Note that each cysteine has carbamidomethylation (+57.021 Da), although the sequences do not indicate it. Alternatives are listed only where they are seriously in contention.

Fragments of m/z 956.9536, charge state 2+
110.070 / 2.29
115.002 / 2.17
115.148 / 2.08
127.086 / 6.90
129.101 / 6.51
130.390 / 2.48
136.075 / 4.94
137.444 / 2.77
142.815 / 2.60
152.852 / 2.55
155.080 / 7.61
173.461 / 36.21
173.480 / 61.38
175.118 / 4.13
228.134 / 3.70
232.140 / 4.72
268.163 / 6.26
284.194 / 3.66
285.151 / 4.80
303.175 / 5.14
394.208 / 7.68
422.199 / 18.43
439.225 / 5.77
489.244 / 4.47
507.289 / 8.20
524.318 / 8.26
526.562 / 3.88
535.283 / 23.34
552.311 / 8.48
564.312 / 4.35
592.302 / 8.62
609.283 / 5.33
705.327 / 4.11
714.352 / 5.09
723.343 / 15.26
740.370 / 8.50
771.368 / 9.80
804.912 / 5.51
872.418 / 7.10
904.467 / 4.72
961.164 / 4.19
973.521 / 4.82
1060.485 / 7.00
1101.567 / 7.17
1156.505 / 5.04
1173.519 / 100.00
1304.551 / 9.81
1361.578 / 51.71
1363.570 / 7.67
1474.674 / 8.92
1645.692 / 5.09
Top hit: GPLGNIGMPGM[+15.9949]TGPQGEAGR (prob. 0.95)
Modifications: oxidation on M11
Calculated mass: 1911.8931 Da
Share of listed intensity explained: 62%
Backbone bonds with an ion: 13 of 19
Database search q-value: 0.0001
Measured neutral mass: 1911.893 Da
Assigned peaks: y1+ = 175.118, y2+ = 232.140, y3+ = 303.175, y5+ = 489.244, y7+ = 714.352, y8+ = 771.368, y9+ = 872.418, y12+ = 1173.519, y13+ = 1304.551, y14+ = 1361.578, y15+ = 1474.674, b2+ = 155.080, b3+ = 268.163, b5+ = 439.225, b6+ = 552.311, b8+ = 740.370, y12-NH3+ = 1156.505, b5-NH3+ = 422.199, b6-NH3+ = 535.283, b7-NH3+ = 592.302, b8-NH3+ = 723.343, a2+ = 127.086, a6+ = 524.318, NI internal = 228.134, LGN internal = 285.151

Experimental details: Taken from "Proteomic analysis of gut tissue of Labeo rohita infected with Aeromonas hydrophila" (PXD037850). Organism(s): Labeo rohita. Conditions of this sample: material: intestine tissue; treatment: vehicle (PBS injection); time: 48 hours post infection. Digestion: trypsin. The instrument in this experiment was Orbitrap Fusion; ions were fragmented by HCD.